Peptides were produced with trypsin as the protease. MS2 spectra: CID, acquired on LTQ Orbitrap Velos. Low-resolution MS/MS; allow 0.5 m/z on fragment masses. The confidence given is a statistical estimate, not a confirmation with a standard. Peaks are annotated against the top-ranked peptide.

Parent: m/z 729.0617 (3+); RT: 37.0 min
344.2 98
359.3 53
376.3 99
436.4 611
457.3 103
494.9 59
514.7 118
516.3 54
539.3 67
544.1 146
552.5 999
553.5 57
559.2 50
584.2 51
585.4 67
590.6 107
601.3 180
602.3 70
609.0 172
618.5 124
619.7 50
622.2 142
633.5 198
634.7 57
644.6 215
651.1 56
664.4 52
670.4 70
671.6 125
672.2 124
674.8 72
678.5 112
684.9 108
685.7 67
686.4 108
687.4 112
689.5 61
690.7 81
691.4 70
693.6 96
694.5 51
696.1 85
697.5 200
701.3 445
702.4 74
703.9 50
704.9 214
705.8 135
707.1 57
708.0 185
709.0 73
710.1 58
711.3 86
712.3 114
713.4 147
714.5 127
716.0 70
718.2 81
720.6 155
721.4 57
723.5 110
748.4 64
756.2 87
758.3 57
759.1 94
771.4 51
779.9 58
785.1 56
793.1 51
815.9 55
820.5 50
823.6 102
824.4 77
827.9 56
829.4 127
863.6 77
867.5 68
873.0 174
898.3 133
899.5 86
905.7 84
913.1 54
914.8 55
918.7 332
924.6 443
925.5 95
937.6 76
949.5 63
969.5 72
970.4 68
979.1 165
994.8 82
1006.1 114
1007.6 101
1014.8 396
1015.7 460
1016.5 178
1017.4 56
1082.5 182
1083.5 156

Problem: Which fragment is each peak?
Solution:
552.5	b(6)²⁺
644.6	b(8)²⁺
1082.5	y(6)
609.0	b(7)²⁺
1083.5	y(6) 13C
898.3	y(4)
376.3	y(1)
344.2	b(1)
899.5	y(4) 13C
905.7	b(11)²⁺
969.5	y(5)
670.4	y(3)
539.3	y(2)

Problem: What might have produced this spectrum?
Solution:
  [+229.1629]-NGK[+229.1629]TEDLAC[+125.0477]MYK[+229.1629] (very strong, 99%)

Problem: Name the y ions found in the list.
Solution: y1, y2, y3, y4, y5 and y6.

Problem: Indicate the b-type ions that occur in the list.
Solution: b1, b6, b7, b8 and b11.

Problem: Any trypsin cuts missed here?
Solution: The sequence shows 1: after K3.

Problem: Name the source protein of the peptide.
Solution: Cullin-3 (Cul3, Q9JLV5), residues 290 to 301 (shared; other genes: 1).